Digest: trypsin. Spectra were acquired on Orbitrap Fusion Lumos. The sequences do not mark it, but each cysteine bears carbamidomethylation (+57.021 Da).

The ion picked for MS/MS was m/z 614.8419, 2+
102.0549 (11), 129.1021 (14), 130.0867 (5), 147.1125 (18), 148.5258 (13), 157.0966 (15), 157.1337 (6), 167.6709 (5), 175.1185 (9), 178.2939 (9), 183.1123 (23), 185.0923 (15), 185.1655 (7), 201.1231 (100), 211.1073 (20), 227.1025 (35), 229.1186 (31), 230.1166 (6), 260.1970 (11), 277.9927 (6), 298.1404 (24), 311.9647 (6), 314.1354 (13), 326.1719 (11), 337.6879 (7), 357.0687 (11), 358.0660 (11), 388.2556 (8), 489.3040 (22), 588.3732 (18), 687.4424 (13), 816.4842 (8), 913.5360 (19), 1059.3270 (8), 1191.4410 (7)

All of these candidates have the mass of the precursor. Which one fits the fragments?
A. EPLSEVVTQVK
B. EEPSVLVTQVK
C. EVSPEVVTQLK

The answer is C, EVSPEVVTQLK.

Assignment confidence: 99%
Matched peaks: 102.0549 is a1, 129.1021 is y1-H2O, 130.0867 is y1-NH3, 147.1125 is y1, 157.0966 is internal SP-CO, 185.0923 is internal SP, 201.1231 is a2, 211.1073 is b2-H2O, 227.1025 is internal PE, 229.1186 is b2, 260.1970 is y2, 298.1404 is b3-H2O, 314.1354 is internal SPE, 326.1719 is internal PEV, 388.2556 is y3, 489.3040 is y4, 588.3732 is y5, 687.4424 is y6, 816.4842 is y7, 913.5360 is y8